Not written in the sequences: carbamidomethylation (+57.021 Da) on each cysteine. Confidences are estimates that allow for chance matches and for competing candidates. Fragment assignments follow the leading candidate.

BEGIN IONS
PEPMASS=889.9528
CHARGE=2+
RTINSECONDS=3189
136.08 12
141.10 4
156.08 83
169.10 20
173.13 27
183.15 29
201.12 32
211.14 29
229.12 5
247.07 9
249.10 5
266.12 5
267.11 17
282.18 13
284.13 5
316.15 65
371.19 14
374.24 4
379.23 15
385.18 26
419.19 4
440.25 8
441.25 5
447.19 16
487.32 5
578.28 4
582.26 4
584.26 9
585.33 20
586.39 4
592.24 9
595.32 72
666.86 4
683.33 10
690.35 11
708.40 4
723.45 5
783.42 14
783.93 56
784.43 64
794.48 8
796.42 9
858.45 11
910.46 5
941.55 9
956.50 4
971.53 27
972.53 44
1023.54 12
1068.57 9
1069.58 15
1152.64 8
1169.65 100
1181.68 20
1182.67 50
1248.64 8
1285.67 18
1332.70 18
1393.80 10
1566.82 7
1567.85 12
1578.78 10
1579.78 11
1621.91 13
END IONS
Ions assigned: 1169.65 y_10; 316.15 b_3; 201.12 b_2; 173.13 a_2; 585.33 y_10^2; 1332.70 y_11; 447.19 b_4; 136.08 Imm-Y; 1579.78 y_13 isotope; 1578.78 y_13; 683.33 internal PMFAHV; 584.26 internal PMFAH; 592.24 b_5-18; 941.55 y_8; 1152.64 y_10-17; 794.48 y_7; 723.45 y_6; 487.32 y_4; 374.24 y_3; 586.39 y_5; 419.19 a_4; 666.86 y_11^2
Possible sequences: {"TVDMYPMFAHVLNLK": "99%"}
Modifications: none | Precursor error: +0.8 ppm | Matched intensity: 33% | Bonds covered: 10 of 14 | Source protein: Uncharacterized protein (NEZAVI_LOCUS13872, A0A9P0MW20) | Protein's organism: Nezara viridula | Neutral mass: 1777.891 Da | Residues whose order the peaks leave open: T1-V2, P6-M7, N13-K15

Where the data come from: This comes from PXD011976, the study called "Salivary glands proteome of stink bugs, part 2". Taxonomy: Nezara viridula. Sample details: material: salivary glands; sex and stage: mature female; extract: soluble protein extract, trypsin digest. Proteolytic enzyme: trypsin. What were the spectra measured on? Q Exactive Plus.